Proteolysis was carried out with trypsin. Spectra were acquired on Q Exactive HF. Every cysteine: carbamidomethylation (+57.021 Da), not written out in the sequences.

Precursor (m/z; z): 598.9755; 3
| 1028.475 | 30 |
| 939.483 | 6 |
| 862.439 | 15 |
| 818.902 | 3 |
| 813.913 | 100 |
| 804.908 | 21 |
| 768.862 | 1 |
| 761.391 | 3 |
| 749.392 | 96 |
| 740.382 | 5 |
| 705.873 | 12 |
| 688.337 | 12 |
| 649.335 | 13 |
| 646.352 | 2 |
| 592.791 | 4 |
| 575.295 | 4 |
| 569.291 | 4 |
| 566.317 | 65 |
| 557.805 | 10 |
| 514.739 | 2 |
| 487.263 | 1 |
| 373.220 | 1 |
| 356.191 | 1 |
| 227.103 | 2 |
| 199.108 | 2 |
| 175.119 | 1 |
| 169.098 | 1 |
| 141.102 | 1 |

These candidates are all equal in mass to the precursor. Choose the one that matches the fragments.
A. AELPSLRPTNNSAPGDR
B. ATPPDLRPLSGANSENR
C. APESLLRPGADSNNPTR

C = APESLLRPGADSNNPTR. In terms of matched b and y ions, the counts are 6 for A, 2 for B and 13 for C.

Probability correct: 99%
Interpreted peaks:
ion	m/z
a(2)	141.102
b(2)	169.098
y(1)	175.119
int PT	199.108
int PE	227.103
y(3)-NH3	356.191
y(3)	373.220
y(4)	487.263
y(10)++	514.739
y(16)+++	575.295
y(11)++	592.791
y(12)++	649.335
y(6)	688.337
y(13)++	705.873
y(14)-H2O++	740.382
y(14)++	749.392
y(15)-H2O++	804.908
y(15)++	813.913
y(16)++	862.439
y(10)	1028.475